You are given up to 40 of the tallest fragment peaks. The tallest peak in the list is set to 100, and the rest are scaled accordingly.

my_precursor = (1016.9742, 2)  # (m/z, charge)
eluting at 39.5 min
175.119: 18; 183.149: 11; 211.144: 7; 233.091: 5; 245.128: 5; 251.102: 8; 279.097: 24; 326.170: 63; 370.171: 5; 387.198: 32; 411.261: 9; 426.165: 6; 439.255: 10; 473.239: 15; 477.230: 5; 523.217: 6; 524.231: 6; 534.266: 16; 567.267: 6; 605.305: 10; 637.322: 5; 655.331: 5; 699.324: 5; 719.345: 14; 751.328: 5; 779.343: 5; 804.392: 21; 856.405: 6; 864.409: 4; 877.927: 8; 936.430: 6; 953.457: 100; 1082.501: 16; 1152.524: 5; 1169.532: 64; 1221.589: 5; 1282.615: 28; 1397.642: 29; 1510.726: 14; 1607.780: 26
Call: YDFPLDISEPHNAFPDR (confidence 0.99)
Mods: none | Molecular formula: C93H129N23O29 | Monoisotopic mass: 2031.9327 Da | Explained intensity: 94% | From protein: Larval serum protein 1 gamma chain (Lsp1gamma, P11997) | Neutral mass: 2031.934 Da
Fragment ions: 953.457 y8; 1169.532 y10; 326.170 internal PLD; 387.198 y3; 1397.642 y12; 1282.615 y11; 1607.780 y14; 279.097 b2; 804.392 y14^2+; 175.119 y1; 1082.501 y9; 534.266 y4; 473.239 internal DFPL; 1510.726 y13; 719.345 y6; 183.149 internal PL-CO; 605.305 y5; 439.255 internal PLDI; 877.927 y15^2+; 251.102 a2; 211.144 internal PL; 523.217 b4; 426.165 b3; 856.405 y7; 567.267 internal PHNAF; 936.430 y8-NH3; 655.331 internal PLDISE; 699.324 y12^2+; 751.328 b6; 477.230 y8^2+; 370.171 y3-NH3; 245.128 internal FP; 864.409 b7

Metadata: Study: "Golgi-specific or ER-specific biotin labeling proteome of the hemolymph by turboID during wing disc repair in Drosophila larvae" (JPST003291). Species of origin: Drosophila melanogaster. Sample conditions: material: larval hemolymph; genotype: fat body Mgat2-V5-TurboID (Golgi-targeted); treatment: wing disc ablation. Enzyme used for proteolysis: trypsin. For these measurements the instrument was Q Exactive and fragmentation was done by HCD.